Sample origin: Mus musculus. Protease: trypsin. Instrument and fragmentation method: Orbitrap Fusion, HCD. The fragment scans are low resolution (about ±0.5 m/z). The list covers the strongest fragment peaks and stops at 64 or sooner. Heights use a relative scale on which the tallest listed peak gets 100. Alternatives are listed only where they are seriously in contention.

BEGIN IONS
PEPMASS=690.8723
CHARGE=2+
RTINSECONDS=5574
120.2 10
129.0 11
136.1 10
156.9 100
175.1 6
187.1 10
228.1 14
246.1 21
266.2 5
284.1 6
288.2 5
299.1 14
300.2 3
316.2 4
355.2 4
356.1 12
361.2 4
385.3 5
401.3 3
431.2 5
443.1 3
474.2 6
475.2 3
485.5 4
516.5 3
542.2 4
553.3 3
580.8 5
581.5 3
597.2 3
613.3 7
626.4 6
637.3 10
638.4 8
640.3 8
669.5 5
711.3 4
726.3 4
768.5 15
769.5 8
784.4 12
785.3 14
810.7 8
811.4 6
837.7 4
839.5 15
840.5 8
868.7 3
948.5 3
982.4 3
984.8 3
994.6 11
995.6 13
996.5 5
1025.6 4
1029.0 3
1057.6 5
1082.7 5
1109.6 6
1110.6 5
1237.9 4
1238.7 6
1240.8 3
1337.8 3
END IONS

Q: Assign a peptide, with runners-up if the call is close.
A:
1. [Acetyl]-AGGAGWAGAPAALLR (99%)

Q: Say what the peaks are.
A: 175.1 y1, 288.2 y2, 401.3 y3, 640.3 y6, 768.5 y8, 839.5 y9, 1025.6 y10, 1082.7 y11, 228.1 b3, 299.1 b4, 356.1 b5, 542.2 b6, 613.3 b7, 156.9 y1-18, 769.5 y8 isotope, 840.5 y9 isotope